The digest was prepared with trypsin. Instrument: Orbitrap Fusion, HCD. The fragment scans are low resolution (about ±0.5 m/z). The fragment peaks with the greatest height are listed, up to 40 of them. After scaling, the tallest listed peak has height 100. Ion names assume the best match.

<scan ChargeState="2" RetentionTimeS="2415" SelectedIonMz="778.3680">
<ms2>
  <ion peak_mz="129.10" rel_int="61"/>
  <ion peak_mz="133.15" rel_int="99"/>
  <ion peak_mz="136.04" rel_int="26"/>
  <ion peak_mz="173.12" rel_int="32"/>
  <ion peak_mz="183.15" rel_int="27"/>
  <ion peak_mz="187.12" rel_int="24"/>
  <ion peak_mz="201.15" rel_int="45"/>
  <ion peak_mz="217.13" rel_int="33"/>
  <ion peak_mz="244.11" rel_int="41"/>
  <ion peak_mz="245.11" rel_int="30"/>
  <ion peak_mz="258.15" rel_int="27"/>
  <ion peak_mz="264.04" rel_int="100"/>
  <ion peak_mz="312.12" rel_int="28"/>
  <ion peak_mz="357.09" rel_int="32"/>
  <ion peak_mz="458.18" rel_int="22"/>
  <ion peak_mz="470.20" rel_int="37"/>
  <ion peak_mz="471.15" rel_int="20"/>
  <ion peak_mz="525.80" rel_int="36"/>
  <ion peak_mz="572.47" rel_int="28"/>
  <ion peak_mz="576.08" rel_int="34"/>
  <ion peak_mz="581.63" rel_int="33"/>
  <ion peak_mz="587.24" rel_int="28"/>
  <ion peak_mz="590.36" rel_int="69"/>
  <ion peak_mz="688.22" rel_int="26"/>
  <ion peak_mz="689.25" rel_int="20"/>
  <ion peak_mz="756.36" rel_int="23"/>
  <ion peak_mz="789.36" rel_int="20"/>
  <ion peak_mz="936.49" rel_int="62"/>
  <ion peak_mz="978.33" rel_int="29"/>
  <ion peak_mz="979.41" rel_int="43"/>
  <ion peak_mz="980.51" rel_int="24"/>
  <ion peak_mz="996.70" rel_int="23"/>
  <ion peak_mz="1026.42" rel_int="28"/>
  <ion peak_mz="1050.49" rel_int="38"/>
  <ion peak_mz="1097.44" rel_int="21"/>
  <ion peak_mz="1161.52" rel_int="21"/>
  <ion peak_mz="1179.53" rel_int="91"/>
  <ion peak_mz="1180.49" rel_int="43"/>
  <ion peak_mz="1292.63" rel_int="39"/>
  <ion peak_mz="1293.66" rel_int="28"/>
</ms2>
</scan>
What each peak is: 264.04 -> y2; 133.15 -> y1; 1179.53 -> b10; 590.36 -> b10^2+; 936.49 -> b8; 201.15 -> b2; 1180.49 -> b10 iso1; 1292.63 -> b11; 1050.49 -> b9; 525.80 -> b9^2+; 173.12 -> a2; 1293.66 -> b11 iso1; 587.24 -> b5; 312.12 -> b3-H2O; 183.15 -> b2-H2O; 688.22 -> b6; 458.18 -> b4; 1161.52 -> b10-H2O; 789.36 -> b7
Peptide: VTEKETTFNELMN
Confidence: 99%
Could also be: nothing close
Mods: none; Elemental formula: C66H106N16O25S; Precursor mass error: -1.4 ppm; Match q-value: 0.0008; Order taken from the database: V1-T2, E3-K4